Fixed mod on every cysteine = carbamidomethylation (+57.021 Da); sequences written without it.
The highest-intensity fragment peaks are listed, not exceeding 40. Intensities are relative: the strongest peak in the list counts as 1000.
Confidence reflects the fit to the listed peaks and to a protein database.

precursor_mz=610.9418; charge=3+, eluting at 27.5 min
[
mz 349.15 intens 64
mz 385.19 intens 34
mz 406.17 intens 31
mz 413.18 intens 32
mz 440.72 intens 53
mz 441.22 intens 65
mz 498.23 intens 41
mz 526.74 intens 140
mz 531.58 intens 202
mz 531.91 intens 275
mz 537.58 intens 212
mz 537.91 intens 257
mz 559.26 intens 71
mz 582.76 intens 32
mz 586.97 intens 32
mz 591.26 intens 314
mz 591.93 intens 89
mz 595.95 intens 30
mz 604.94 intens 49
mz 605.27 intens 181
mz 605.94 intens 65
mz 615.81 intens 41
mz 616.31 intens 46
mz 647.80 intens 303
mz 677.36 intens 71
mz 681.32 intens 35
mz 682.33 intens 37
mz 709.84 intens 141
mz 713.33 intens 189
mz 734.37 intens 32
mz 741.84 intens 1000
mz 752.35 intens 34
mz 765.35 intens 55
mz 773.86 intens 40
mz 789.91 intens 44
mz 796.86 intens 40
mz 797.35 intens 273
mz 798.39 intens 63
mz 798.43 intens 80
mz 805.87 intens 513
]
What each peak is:
mz,ion
605.27,y5
440.72,y7++ +FK
498.23,y8++ +D
526.74,y9++ +G
591.26,y10++ +E
647.80,y11++ +I
713.33,y12++ +M
741.84,y13++ +G
805.87,y14++ +Q
537.58,y14+++
591.93,y15+++ +Y
349.15,b3 +GYQ
406.17,b4 +G
615.81,y11-CH4SO++
709.84,y13-CH4SO++
773.86,y14-CH4SO++
796.86,y14-H2O++
797.35,y14-NH3++
604.94,precursor-H2O+++
537.91,y14+++ iso1
616.31,y11-CH4SO++ iso1
Matches:
1. GYQGMIEGDFKEM[+15.9949]GPR, 99%
Chemical formula: C78H119N21O26S2 | Error: -2.2 ppm | Explained intensity: 76% | Backbone bonds with an ion: 10 of 15 | Residues the ladder does not order: F10-K11, E12-R16

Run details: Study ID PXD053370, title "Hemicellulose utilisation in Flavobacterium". The sample was prepared from Flavobacterium sp. F52. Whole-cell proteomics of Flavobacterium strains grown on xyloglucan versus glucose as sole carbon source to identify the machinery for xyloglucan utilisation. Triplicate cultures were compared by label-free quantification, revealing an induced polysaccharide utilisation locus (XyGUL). The proteins had been digested by trypsin. The experiment used Orbitrap Fusion as its mass spectrometer.